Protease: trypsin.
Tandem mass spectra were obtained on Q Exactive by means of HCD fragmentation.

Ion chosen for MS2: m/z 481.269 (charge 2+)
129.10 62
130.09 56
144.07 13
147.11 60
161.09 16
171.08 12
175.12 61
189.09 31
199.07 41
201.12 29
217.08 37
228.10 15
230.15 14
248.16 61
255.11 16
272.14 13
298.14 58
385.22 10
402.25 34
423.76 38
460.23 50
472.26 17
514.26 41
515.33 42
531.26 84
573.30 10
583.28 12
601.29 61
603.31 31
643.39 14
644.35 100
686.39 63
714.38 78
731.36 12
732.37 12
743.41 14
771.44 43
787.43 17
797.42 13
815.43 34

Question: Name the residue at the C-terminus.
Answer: K (lysine).

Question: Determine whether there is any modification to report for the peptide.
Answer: Negative.

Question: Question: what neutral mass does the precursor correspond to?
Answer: (m/z − 1.00728) × 2 = 960.523 Da.

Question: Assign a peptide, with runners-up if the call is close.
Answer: DRIESLTK
How sure: confident

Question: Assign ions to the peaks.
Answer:
129.10,y(1)-H2O
130.09,y(1)-NH3
147.11,y(1)
230.15,y(2)-H2O
248.16,y(2)
255.11,b(2)-NH3
272.14,b(2)
385.22,b(3)
423.76,y(7)²⁺
472.26,precursor-H2O²⁺
514.26,b(4)
573.30,a(5)
583.28,b(5)-H2O
601.29,b(5)
686.39,a(6)
714.38,b(6)
787.43,a(7)
797.42,b(7)-H2O
815.43,b(7)
Probable second peptide in the scan: DTVLANGNR (2+), giving y(1) 175.12, b(2) 217.08, y(4) 460.23, y(5) 531.26, y(6) 644.35, y(7) 743.41